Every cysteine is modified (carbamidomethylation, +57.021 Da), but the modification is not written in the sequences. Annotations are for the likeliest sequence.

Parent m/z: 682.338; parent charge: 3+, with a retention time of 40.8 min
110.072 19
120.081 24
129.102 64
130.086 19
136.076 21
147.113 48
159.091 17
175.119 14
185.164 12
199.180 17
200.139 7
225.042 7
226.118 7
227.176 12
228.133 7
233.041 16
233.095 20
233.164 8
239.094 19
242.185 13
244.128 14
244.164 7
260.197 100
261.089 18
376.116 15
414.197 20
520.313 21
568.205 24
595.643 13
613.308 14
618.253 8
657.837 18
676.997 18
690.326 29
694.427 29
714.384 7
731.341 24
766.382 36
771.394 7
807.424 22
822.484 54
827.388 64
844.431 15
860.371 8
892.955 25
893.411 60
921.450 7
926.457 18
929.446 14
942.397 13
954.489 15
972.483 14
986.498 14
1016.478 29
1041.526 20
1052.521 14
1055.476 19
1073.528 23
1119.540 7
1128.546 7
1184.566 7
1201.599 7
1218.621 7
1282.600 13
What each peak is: 147.11: y(1) +K; 260.20: y(2) +L; 690.33: y(6); 827.39: y(7) +H; 414.20: y(7)^2+; 926.46: y(8) +V; 1073.53: y(9) +F; 1201.60: y(10) +Q; 657.84: y(11)^2+ +I; 714.38: y(12)^2+ +I; 771.39: y(13)^2+ +N; 892.96: y(15)^2+ +DK; 595.64: y(15)^3+; 261.09: b(2) +ME; 376.12: b(3) +D; 618.25: b(5) +KN; 731.34: b(6) +I; 844.43: b(7) +I; 972.48: b(8) +Q; 1119.54: b(9) +F; 1218.62: b(10) +V; 893.41: b(15)^2+; 129.10: y(1)-H2O; 130.09: y(1)-NH3; 242.19: y(2)-H2O; 244.13: y(4)-NH3^2+; 1184.57: y(10)-NH3; 954.49: b(8)-H2O; 233.10: a(2); 199.18: II-CO internal; 200.14: NI-CO internal; 227.18: II internal; 228.13: NI internal; 110.07: imm(H); 120.08: imm(F)
Match: MEDKNIIQFVHGEEDLK, probability 99%
Elemental formula: C89H141N23O30S | Monoisotopic mass: 2043.9935 Da | Matched intensity: 61% | Bonds covered: 12 of 16 | Organism: Homo sapiens | Precursor neutral mass: 2043.992 Da | Residues the ladder does not order: M1-E2, G12-D15

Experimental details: The analysed material came from Homo sapiens. Ion dissociation was performed by HCD.